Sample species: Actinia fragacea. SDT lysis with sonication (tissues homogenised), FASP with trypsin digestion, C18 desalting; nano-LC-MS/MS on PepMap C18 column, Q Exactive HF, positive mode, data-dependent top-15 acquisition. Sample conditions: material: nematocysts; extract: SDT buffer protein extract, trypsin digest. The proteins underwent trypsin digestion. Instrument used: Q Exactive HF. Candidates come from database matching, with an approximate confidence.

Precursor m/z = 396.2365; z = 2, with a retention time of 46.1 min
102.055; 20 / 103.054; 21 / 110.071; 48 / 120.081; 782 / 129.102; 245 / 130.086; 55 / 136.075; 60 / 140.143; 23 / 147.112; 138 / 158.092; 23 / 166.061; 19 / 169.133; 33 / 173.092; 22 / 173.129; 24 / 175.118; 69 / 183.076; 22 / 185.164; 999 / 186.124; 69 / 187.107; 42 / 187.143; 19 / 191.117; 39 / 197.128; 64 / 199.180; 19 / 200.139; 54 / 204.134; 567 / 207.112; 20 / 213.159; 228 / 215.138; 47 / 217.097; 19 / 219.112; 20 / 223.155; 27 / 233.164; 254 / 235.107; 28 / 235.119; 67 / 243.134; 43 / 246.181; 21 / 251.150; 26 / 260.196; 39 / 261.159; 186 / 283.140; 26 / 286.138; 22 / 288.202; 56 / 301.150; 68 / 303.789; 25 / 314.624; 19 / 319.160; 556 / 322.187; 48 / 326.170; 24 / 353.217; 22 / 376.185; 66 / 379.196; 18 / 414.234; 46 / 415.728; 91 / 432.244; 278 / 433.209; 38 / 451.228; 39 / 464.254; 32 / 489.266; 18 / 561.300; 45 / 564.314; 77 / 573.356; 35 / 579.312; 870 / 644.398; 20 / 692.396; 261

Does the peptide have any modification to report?
No, there is none to report.

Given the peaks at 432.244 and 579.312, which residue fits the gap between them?
The gap comes to 147.068. The residue that fits is phenylalanine (F), residue mass 147.068.

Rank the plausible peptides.
VLFLDGK (confidence 99%)

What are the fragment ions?
a2	185.164
y5	579.312
F immonium	120.081
y2	204.134
y3	319.160
y4	432.244
y6	692.396
int. LF-28	233.164
y1-18	129.102
b2	213.159
int. LF	261.159
y1	147.112
y2-18	186.124
y3-18	301.150
int. FLD	376.185
y1-17	130.086
y4-18	414.234
y5-18	561.300
y2-17	187.107
int. FLDG	433.209
int. LDG	286.138
int. LFLD	489.266